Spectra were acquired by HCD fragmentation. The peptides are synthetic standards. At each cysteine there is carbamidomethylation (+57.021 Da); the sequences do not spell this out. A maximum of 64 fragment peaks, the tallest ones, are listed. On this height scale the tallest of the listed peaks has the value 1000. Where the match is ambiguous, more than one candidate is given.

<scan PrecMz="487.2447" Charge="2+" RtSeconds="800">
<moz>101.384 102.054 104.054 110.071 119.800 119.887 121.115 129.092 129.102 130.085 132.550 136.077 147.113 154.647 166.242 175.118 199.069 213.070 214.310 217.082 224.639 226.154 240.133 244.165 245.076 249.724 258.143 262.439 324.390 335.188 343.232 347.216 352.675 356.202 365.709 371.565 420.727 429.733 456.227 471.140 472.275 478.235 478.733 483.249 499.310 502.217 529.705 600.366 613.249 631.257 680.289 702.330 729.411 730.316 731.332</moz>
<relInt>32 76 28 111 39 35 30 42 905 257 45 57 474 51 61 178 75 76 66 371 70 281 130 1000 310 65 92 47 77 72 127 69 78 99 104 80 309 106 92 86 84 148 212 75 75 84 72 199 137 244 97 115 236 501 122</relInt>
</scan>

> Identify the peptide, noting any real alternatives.
#1 DEEKEVPK, 0.99

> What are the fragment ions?
- 102.054: imm E
- 129.102: y1-H2O
- 130.085: y1-NH3
- 147.113: y1
- 217.082: a2
- 226.154: y2-H2O
- 240.133: internal EK-H2O
- 244.165: y2
- 245.076: b2
- 258.143: internal EK
- 343.232: y3
- 356.202: y6-H2O++
- 420.727: y7-H2O++
- 429.733: y7++
- 472.275: y4
- 478.235: parent-H2O++
- 478.733: parent-NH3++
- 502.217: b4
- 600.366: y5
- 613.249: b5-H2O
- 631.257: b5
- 702.330: a6
- 729.411: y6
- 730.316: b6

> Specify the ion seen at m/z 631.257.
Identity of m/z 631.257: b5 - the first 5 residues (DEEKE), charge 1+.

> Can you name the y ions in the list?
y1, y2, y3, y4, y5, y6 and y7.